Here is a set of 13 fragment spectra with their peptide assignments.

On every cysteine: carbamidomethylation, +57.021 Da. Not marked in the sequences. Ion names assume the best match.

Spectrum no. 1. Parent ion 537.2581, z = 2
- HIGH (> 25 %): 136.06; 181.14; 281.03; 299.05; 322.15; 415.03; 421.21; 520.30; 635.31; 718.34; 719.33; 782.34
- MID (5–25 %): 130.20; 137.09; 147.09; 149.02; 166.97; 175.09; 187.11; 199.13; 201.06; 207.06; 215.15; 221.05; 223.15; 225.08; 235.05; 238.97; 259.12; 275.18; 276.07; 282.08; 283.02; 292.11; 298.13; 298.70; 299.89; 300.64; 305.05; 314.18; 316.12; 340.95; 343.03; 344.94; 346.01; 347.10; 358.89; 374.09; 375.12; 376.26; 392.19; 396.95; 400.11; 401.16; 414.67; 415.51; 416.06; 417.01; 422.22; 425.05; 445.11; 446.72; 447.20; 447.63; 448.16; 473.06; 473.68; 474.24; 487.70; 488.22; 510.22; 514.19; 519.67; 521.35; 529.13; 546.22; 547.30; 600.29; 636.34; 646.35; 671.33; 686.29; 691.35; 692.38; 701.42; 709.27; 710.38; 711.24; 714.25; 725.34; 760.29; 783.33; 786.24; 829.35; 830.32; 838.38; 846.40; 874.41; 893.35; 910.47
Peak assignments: 175.09 y1 +R | 322.15 y2 +F | 421.21 y3 +V | 520.30 y4 +V | 635.31 y5 +D | 782.34 y6 +M[Oxidation] | 910.47 y7 +Q | 292.11 b2 +YQ | 305.05 y2-NH3 | 893.35 y7-NH3 | 422.22 y3 iso1 | 521.35 y4 iso1 | 636.34 y5 iso1 | 783.33 y6 iso1
Matches:
1. YQM[Oxidation]DVVFR, 99%
Calculated mass: 1072.5012 Da; Error: +0.4 ppm; Matched intensity: 21%; From protein: Histidine--tRNA ligase (hisS, Q117Y8); Species: Trichodesmium erythraeum; Measured neutral mass: 1072.502 Da; Order taken from the database: none

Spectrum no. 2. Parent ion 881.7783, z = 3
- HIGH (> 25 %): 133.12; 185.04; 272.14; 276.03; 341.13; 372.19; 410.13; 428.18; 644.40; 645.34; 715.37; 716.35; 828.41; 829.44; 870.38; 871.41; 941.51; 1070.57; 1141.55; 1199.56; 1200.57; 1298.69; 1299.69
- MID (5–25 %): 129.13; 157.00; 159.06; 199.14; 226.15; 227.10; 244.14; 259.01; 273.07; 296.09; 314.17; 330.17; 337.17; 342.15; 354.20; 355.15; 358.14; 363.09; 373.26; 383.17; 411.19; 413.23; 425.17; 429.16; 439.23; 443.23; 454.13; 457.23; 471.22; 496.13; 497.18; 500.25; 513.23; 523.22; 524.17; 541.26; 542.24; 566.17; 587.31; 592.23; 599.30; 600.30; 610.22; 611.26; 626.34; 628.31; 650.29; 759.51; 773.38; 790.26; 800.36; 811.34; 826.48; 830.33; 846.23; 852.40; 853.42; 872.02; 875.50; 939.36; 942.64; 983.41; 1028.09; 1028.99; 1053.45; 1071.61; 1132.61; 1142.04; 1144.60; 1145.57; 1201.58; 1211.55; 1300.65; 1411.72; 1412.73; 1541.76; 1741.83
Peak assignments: 372.19 y3 +PQK | 500.25 y4 +K | 587.31 y5 +S | 644.40 y6 +G | 715.37 y7 +A | 358.14 y7 2+ | 828.41 y8 +L | 941.51 y9 +I | 1070.57 y10 +E | 1199.56 y11 +E | 600.30 y11 2+ | 1298.69 y12 +V | 650.29 y12 2+ | 1411.72 y13 +I | 871.41 y16 2+ +SLE | 1028.09 y19 2+ +NSI | 1141.55 y21 2+ +PE | 276.03 b2 +DC | 363.09 b3 +S | 790.26 b7 | 1028.99 b19 2+ | 354.20 y3-H2O | 355.15 y3-NH3 | 626.34 y6-H2O | 471.22 y9 2+ or y13 3+ | 373.26 y3 iso1 | 645.34 y6 iso1 | 716.35 y7 iso1 | 829.44 y8 iso1 | 942.64 y9 iso1 | 1071.61 y10 iso1 | 1200.57 y11 iso1 | 1299.69 y12 iso1 | 1412.73 y13 iso1
Matches:
1. DCSPENSISLEIVEEILAGSKPQK, 95%
Calculated mass: 2642.3109 Da; Error: +0.8 ppm; Matched intensity: 47%; From protein: Molybdopterin molybdenumtransferase (Tery_0767, Q117Y0); Species: Trichodesmium erythraeum; Measured neutral mass: 2642.313 Da; Order taken from the database: D1-C2, P4-E5, N6-S7, S9-E11, P22-K24

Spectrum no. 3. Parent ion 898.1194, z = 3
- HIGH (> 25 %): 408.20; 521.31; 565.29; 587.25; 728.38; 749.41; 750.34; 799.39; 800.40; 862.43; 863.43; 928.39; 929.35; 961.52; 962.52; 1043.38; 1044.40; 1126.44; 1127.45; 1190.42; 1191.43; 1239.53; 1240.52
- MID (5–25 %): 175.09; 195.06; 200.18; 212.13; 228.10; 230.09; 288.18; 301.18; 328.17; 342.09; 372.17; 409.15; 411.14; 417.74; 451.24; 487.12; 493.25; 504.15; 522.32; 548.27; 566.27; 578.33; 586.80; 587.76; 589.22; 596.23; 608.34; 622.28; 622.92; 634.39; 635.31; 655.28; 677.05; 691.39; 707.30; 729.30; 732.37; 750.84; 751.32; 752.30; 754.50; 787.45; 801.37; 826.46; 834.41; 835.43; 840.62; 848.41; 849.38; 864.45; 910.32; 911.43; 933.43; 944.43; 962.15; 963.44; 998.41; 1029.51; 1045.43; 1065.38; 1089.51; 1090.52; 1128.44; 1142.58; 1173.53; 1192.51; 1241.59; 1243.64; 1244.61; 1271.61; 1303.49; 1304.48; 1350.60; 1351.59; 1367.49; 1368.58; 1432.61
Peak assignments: 175.09 y1 +R | 288.18 y2 +I | 451.24 y3 +Y | 565.29 y4 +N | 728.38 y5 +Y | 799.39 y6 +A | 928.39 y7 +E | 1043.38 y8 +D | 1190.42 y9 +M[Oxidation] | 1303.49 y10 +L | 408.20 b4 | 521.31 b5 +I | 634.39 b6 +I | 749.41 b7 +D | 862.43 b8 +L | 961.52 b9 +V | 1089.51 b10 +Q | 548.27 y4-NH3 | 911.43 y7-NH3 | 732.37 b7-NH3 | 1243.64 b12-H2O | 493.25 a5 | 522.32 b5 iso1 | 566.27 y4 iso1 | 635.31 b6 iso1 | 729.30 y5 iso1 | 800.40 y6 iso1 | 863.43 b8 iso1 | 929.35 y7 iso1 | 1044.40 y8 iso1 | 1090.52 b10 iso1 | 1191.43 y9 iso1
Matches:
1. NGVHIIDLVQTAQLM[Oxidation]DEAYNYIR, 99%
Calculated mass: 2691.3327 Da; Error: +1.4 ppm; Matched intensity: 49%; From protein: Small ribosomal subunit protein uS2 (rpsB, Q116Q2); Species: Trichodesmium erythraeum; Measured neutral mass: 2691.336 Da; Order taken from the database: N1-H4, T11-Q13

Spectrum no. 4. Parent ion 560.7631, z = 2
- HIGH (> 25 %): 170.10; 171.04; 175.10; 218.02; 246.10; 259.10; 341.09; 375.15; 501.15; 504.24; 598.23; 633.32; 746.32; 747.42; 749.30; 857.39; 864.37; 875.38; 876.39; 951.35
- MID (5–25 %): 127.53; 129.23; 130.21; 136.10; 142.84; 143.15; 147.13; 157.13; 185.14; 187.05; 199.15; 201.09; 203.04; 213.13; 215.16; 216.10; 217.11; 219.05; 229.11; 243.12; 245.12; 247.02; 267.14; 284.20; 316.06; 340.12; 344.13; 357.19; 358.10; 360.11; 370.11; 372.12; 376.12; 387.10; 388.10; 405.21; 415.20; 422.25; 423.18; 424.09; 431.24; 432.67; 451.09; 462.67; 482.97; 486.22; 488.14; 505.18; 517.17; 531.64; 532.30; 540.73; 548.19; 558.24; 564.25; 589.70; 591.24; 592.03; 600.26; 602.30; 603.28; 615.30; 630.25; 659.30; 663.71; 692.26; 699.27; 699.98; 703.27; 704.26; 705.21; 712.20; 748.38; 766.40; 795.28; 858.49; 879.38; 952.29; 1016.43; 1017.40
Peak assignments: 147.13 y1 +K | 504.24 y4 +EEV | 633.32 y5 +E | 875.38 y7 +EI | 488.14 b4 | 486.22 y4-H2O | 615.30 y5-H2O | 600.26 b5-NH3 | 218.02 a2 | 229.11 b2-NH3 or y2-NH3 | 246.10 b2 or y2 | 357.19 y3-H2O or b3-H2O | 375.15 b3 or y3 | 746.32 y6 or b6 | 857.39 b7-H2O or y7-H2O | 505.18 y4 iso1 | 876.39 y7 iso1
Matches:
1. NMEIEEEVK, 99%
Calculated mass: 1119.5118 Da; Error: -0.1 ppm; Matched intensity: 31%; From protein: L-glutamine synthetase (Tery_4681, Q10VS8); Species: Trichodesmium erythraeum; Measured neutral mass: 1119.512 Da; Order taken from the database: N1-M2, E3-I4, E6-V8

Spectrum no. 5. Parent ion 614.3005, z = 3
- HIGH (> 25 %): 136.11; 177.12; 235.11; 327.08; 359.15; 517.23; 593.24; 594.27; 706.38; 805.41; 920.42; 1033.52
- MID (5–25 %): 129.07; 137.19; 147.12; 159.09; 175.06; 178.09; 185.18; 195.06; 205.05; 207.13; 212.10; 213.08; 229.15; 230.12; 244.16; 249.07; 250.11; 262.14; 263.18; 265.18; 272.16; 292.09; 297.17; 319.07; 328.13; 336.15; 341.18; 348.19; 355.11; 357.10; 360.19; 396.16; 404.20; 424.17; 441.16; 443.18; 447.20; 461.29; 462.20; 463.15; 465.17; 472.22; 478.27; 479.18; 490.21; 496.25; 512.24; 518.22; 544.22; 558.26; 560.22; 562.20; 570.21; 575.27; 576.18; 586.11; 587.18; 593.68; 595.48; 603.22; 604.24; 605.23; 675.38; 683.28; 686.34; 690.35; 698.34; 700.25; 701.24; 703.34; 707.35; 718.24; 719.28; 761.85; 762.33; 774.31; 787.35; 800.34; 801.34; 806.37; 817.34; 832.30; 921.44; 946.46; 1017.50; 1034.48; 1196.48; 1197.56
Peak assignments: 147.12 y1 +K | 262.14 y2 +D | 359.15 y3 +P | 496.25 y4 +H | 593.24 y5 +P | 297.17 y5 2+ | 706.38 y6 +L | 805.41 y7 +V | 920.42 y8 +D | 1033.52 y9 +L | 517.23 y9 2+ | 762.33 y13 2+ | 205.05 b2 +GF | 319.07 b3 +N | 129.07 y1-H2O | 341.18 y3-H2O | 575.27 y5-H2O | 787.35 y7-H2O | 177.12 a2 | 136.11 imm(Y) | 360.19 y3 iso1 | 707.35 y6 iso1 | 806.37 y7 iso1 | 1034.48 y9 iso1
Matches:
1. GFNPDNYLDVLPHPDK, 99%
Calculated mass: 1839.8792 Da; Error: +0.3 ppm; Matched intensity: 44%; From protein: Multicopper oxidase, type 2 (Tery_5023, Q10UY9); Species: Trichodesmium erythraeum; Measured neutral mass: 1839.880 Da; Order taken from the database: G1-F2, P4-Y7

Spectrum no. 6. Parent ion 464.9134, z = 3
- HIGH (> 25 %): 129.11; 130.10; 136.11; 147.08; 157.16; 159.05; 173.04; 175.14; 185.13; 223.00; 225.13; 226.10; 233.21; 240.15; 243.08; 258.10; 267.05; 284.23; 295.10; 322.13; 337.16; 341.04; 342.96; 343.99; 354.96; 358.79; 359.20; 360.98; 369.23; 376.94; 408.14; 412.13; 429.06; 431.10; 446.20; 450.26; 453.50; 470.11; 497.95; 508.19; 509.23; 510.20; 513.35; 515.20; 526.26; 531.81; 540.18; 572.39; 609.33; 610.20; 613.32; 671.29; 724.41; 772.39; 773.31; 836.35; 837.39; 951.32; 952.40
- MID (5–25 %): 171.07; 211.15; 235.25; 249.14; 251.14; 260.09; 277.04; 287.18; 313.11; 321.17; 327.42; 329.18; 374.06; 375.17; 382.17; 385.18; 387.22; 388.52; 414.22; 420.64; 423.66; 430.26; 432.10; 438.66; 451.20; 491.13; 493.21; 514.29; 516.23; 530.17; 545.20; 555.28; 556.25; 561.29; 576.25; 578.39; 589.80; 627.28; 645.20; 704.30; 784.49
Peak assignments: 175.14 y1 +R | 322.13 y2 +F | 508.19 y3 +W | 609.33 y4 +T | 836.35 y6 +NL | 951.32 y7 +D | 185.13 b2 +AL | 671.29 b6 | 414.22 a4 | 157.16 a2 or y1-H2O | 540.18 y8 2+ or b5-NH3 | 159.05 imm(W) | 837.39 y6 iso1 | 952.40 y7 iso1
Matches:
1. ALEKDNLTWFR, 99%
Calculated mass: 1391.7197 Da; Error: -1.0 ppm; Matched intensity: 22%; From protein: Oxidase aa(3) subunit 3 (Tery_0276, Q119R6); Species: Trichodesmium erythraeum; Measured neutral mass: 1391.718 Da; Order taken from the database: A1-L2, E3-K4

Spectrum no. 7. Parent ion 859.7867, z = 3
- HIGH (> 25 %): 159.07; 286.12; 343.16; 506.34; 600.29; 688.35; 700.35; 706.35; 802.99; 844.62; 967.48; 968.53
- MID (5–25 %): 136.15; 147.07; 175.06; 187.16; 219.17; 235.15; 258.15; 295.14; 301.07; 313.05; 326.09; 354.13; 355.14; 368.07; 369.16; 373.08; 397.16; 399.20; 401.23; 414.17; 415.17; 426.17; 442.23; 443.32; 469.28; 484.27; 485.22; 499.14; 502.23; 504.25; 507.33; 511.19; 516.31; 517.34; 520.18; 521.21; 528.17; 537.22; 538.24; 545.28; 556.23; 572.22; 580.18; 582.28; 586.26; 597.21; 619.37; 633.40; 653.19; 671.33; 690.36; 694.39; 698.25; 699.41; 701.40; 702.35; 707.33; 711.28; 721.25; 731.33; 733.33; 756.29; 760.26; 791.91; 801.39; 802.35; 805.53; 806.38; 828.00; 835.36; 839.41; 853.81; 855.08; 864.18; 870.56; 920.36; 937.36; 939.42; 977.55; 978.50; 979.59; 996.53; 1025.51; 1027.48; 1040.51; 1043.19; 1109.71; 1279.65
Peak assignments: 147.07 y1 +K | 504.25 y4 +TQQ | 700.35 y6 +PV | 870.56 y8 +GL | 967.48 y9 +P | 1279.65 y12 +PSQ | 343.16 b3 +GVW | 442.23 b4 +V | 600.29 b6 +AS | 699.41 b7 +V | 698.25 b13 2+ | 939.42 b18 2+ | 258.15 y2-NH3 | 586.26 y5-NH3 | 582.28 b6-H2O | 485.22 a5 | 671.33 a7 | 159.07 imm(W) | 701.40 y6 iso1 | 968.53 y9 iso1
Matches:
1. GVWVASVANIDWPSQPGLPVTQQK, 90%
Calculated mass: 2576.3387 Da; Error: -0.2 ppm; Matched intensity: 32%; From protein: Glycosyl hydrolase-like 10 domain-containing protein (Tery_2822, Q110S6); Species: Trichodesmium erythraeum; Measured neutral mass: 2576.338 Da; Order taken from the database: G1-W3, A5-S6, A8-W12, S14-Q15, G17-L18, P19-V20, T21-Q23

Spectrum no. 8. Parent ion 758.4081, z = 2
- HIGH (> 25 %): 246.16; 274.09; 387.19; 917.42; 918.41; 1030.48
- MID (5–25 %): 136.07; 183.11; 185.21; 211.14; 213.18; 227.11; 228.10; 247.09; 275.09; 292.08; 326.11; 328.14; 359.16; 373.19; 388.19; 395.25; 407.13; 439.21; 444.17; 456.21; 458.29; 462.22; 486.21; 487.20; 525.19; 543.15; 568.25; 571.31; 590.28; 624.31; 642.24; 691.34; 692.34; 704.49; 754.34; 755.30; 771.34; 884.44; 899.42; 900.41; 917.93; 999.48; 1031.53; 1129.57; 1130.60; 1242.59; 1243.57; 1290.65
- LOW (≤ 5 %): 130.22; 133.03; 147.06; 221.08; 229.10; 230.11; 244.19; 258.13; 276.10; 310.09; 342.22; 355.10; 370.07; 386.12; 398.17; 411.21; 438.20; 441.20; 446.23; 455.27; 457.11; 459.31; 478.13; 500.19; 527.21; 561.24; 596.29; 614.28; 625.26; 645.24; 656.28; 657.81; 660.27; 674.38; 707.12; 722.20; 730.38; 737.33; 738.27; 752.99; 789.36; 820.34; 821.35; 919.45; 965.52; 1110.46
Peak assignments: 147.06 y1 +K | 276.10 y2 +E | 462.22 y4 +SV | 590.28 y5 +Q | 691.34 y6 +T | 820.34 y7 +E | 917.42 y8 +P | 1030.48 y9 +I | 1129.57 y10 +V | 1242.59 y11 +I | 274.09 b2 +CL | 387.19 b3 +I | 486.21 b4 +V | 258.13 y2-H2O | 444.17 y4-H2O | 674.38 y6-NH3 | 899.42 y8-H2O | 900.41 y8-NH3 | 133.03 a1 | 246.16 a2 | 359.16 a3 | 458.29 a4 | 571.31 a5 | 388.19 b3 iso1 | 487.20 b4 iso1 | 692.34 y6 iso1 | 1031.53 y9 iso1 | 1130.60 y10 iso1 | 1243.57 y11 iso1
Matches:
1. CLIVIPETQSVEK, 99%
Calculated mass: 1514.8014 Da; Error: +0.1 ppm; Matched intensity: 55%; From protein: cysteine synthase (Tery_4742, Q10VM5); Species: Trichodesmium erythraeum; Measured neutral mass: 1514.802 Da; Order taken from the database: C1-L2, S10-V11

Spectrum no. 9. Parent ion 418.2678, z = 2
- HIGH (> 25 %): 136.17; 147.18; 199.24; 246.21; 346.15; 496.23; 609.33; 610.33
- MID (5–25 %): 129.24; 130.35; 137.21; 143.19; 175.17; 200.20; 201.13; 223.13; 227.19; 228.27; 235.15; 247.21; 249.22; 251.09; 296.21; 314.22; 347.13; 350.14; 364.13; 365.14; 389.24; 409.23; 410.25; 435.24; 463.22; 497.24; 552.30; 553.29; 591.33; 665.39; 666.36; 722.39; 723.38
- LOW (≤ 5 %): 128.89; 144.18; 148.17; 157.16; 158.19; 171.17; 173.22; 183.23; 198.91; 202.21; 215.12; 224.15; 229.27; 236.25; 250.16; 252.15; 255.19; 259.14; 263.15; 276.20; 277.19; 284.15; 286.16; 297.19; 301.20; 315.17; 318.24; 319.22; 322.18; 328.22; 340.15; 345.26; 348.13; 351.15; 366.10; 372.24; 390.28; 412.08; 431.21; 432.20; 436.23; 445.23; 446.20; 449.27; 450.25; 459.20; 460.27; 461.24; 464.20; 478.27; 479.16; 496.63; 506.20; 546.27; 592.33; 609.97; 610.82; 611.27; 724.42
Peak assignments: 147.18 y1 +K | 246.21 y2 +V | 496.23 y4 +SY | 609.33 y5 +L | 722.39 y6 +I | 227.19 b2 +LI | 591.33 y5-H2O | 199.24 a2 | 136.17 imm(Y)
Matches:
1. LILSYVK, 99%
Calculated mass: 834.5215 Da; Error: -0.5 ppm; Matched intensity: 39%; From protein: UspA (Tery_4503, Q10W85); Species: Trichodesmium erythraeum; Measured neutral mass: 834.521 Da; Order taken from the database: S4-Y5

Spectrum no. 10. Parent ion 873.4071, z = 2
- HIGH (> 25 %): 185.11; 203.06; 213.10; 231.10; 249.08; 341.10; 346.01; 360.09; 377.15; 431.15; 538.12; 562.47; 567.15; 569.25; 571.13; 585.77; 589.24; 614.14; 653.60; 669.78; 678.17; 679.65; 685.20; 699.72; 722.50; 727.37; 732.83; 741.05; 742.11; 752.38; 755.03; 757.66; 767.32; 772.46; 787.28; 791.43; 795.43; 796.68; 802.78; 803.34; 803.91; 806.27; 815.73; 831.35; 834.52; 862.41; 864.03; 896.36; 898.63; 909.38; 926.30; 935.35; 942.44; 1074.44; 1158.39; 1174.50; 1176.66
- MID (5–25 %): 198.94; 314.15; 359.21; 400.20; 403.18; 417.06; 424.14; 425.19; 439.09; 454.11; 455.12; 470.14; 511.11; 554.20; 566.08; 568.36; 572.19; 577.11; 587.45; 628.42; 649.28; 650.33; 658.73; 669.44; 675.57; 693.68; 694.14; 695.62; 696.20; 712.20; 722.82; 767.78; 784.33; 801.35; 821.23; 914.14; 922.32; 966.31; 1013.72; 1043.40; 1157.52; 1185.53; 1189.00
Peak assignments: 249.08 y2 +TE | 377.15 y3 +Q | 589.24 y5 +PD | 231.10 b2 +TE | 360.09 b3 +E | 431.15 b4 +A | 801.35 b7 +LEK | 1043.40 b9 +LE | 1157.52 b10 +N | 359.21 y3-H2O | 1185.53 y10-NH3 | 213.10 b2-H2O | 784.33 b7-NH3 | 896.36 b8-H2O | 203.06 a2 | 403.18 a4
Matches:
1. TEEALEKLENPDQTE, 99%
Calculated mass: 1744.8003 Da; Error: -0.4 ppm; Matched intensity: 18%; From protein: Ketol-acid reductoisomerase (Tery_4334, Q10WP8); Species: Trichodesmium erythraeum; Measured neutral mass: 1744.800 Da; Order taken from the database: T1-E2, L5-K7, L8-E9, P11-D12, T14-E15

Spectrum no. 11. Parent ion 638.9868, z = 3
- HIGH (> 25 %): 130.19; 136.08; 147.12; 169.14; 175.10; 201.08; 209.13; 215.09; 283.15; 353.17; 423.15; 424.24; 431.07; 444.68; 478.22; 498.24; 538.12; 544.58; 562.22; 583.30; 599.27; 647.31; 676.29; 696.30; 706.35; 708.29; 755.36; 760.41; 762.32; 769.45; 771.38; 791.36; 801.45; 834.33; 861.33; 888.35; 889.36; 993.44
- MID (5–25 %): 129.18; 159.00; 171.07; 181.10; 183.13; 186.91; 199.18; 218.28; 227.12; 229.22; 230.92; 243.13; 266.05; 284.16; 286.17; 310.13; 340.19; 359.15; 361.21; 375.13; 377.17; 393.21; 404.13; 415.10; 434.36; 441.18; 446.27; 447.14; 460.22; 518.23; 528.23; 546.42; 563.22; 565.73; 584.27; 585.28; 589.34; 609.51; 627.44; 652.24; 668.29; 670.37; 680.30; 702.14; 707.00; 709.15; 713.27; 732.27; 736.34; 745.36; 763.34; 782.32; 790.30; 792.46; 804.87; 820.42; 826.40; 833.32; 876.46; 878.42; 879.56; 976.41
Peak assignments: 175.10 y1 +R | 361.21 y3 +VS | 460.22 y4 +V | 589.34 y5 +E | 676.29 y6 +S | 791.36 y7 +D | 888.35 y8 +P | 444.68 y8 2+ | 518.23 y9 2+ +F | 736.34 b7 | 169.14 a2 | 792.46 y7 iso1 | 889.36 y8 iso1
Matches:
1. VPPDIDVSGFPDSEVVSR, 90%
Calculated mass: 1913.9371 Da; Error: +0.8 ppm; Matched intensity: 13%; From protein: FHA domain containing protein (Tery_0534, Q118T8); Species: Trichodesmium erythraeum; Measured neutral mass: 1913.939 Da; Order taken from the database: V1-V7, S8-G9, V16-S17

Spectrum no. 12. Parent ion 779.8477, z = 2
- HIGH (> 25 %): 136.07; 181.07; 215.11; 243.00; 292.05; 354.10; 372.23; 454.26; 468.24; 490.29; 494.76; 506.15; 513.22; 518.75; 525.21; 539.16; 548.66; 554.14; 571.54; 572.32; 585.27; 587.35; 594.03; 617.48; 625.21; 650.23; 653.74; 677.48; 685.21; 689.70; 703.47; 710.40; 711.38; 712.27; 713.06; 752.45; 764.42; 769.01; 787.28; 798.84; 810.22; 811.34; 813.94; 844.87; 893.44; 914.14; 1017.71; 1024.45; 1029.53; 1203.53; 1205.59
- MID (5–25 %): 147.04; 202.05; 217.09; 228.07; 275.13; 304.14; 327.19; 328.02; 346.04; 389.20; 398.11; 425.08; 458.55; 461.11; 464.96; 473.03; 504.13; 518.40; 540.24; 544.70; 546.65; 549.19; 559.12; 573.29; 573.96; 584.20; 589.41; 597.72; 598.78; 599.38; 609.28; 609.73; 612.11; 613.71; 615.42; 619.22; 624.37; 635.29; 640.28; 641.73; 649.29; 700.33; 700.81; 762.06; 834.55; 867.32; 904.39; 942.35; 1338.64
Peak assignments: 304.14 y2 +ER | 617.48 y5 +TVI | 764.42 y6 +M[Oxidation] | 893.44 y7 +E | 1024.45 y8 +M | 513.22 y8 2+ | 292.05 b2 +YQ | 942.35 b7 | 599.38 y5-H2O | 275.13 b2-NH3 | 389.20 b3-NH3 | 649.29 b5-NH3
Matches:
1. YQNEMEM[Oxidation]TVIER, 90%
Calculated mass: 1557.6803 Da; Error: +0.3 ppm; Matched intensity: 12%; From protein: Heavy-metal chelation domain-containing protein (Tery_4584, Q10W14); Species: Trichodesmium erythraeum; Measured neutral mass: 1557.681 Da; Order taken from the database: Y1-Q2, N3-E4, T8-I10, E11-R12

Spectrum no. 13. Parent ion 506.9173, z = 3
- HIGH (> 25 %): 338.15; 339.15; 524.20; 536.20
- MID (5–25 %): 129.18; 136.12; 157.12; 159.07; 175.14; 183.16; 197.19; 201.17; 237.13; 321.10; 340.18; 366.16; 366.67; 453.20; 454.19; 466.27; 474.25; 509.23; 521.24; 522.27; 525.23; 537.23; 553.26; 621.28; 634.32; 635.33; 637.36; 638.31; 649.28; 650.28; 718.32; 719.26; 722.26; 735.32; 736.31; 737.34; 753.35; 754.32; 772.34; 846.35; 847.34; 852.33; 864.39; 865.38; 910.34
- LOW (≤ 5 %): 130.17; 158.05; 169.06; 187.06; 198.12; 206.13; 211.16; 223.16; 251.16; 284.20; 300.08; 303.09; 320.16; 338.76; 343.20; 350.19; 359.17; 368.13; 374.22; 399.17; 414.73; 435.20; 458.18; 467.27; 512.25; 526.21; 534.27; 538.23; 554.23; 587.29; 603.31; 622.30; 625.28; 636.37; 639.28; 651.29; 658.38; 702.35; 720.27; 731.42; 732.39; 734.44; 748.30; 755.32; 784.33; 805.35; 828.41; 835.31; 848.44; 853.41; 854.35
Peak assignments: 175.14 y1 +R | 338.15 y2 +Y | 453.20 y3 +D | 524.20 y4 +A | 637.36 y5 +I | 852.33 y7 +SQ | 187.06 b2 +EG | 321.10 y2-NH3 | 435.20 y3-H2O | 169.06 b2-H2O | 300.08 b3-H2O | 399.17 b4-H2O | 536.20 b5-H2O | 649.28 b6-H2O | 736.31 b7-H2O | 864.39 b8-H2O | 865.38 b8-NH3 | 159.07 a2 | 136.12 imm(Y) | 537.23 b5-H2O iso1 | 737.34 b7-H2O iso1
Matches:
1. EGMVHISQIADYR, 99%
Calculated mass: 1517.7297 Da; Error: +0.3 ppm; Matched intensity: 42%; From protein: Polyribonucleotide nucleotidyltransferase (pnp, Q115K2); Species: Trichodesmium erythraeum; Measured neutral mass: 1517.730 Da; Order taken from the database: E1-G2, M3-I6, S7-Q8

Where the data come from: Origin (species): Trichodesmium erythraeum IMS101. The sample: strain: IMS101. Proteins were subjected to digestion with trypsin. Analysis was carried out on Orbitrap Fusion. Fragment masses are of low resolution, good to about 0.5 m/z.